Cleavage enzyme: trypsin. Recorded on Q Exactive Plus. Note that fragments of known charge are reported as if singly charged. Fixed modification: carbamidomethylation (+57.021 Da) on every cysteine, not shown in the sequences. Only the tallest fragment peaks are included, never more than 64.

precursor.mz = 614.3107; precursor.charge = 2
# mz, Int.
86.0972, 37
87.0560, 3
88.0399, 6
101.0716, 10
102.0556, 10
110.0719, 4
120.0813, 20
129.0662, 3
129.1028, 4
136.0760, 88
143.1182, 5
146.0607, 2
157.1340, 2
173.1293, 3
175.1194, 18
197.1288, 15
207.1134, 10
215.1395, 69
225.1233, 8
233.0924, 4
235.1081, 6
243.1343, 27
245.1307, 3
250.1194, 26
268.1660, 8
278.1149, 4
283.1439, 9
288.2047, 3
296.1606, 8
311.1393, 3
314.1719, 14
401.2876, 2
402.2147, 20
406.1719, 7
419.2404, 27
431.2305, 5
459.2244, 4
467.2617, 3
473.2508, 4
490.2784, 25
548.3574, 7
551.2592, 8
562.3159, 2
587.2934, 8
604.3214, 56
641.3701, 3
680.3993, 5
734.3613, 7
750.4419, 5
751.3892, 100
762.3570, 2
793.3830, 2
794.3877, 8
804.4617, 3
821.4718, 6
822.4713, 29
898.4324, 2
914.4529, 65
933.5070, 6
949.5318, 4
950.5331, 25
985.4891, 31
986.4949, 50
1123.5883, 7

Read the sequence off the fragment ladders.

With m/z 614.3107 and charge 2+, the precursor has a neutral mass of 1226.607 Da.

y series, read from the C-terminus, starting from water plus a proton (19.018):
y1 175.1194: +156.1016 = R
y3 419.2404: +244.1210 = possibly F + P, or L/I + M
y4 490.2784: +71.0380 = A
y5 604.3214: +114.0430 = N
y6 751.3892: +147.0678 = F
y7 914.4529: +163.0637 = Y
y8 985.4891: +71.0362 = A
MH+ minus the last y ion: 242.13 = possibly E + L/I, or K + N

Stepping through the b ions from the N-terminus, beginning from a proton (1.007):
b2 243.1343: +242.1270 = possibly E + L/I, or K + N
b3 314.1719: +71.0376 = A

Partial sequence: <242.1270>AYFNA<244.1210>R.

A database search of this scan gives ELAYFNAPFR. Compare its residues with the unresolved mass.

242.1270: EL, 242.127 by calculation
244.1210: PF, 244.121 by calculation
Peptide mass: 1226.608 Da (calculated).

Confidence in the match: secure
Fragment annotation:
- 175.1194: y1
- 419.2404: y3
- 490.2784: y4
- 604.3214: y5
- 751.3892: y6
- 914.4529: y7
- 985.4891: y8
- 243.1343: b2
- 314.1719: b3
- 402.2147: y3-NH3
- 473.2508: y4-NH3
- 587.2934: y5-NH3
- 734.3613: y6-NH3
- 225.1233: b2-H2O
- 296.1606: b3-H2O
- 459.2244: b4-H2O
- 102.0556: a1
- 215.1395: a2
- 207.1134: internal-AY-CO
- 235.1081: internal-AY
- 245.1307: internal-PF
- 283.1439: internal-YF-CO
- 311.1393: internal-YF
- 86.0972: imm. L/I
- 87.0560: imm. N
- 120.0813: imm. F
- 136.0760: imm. Y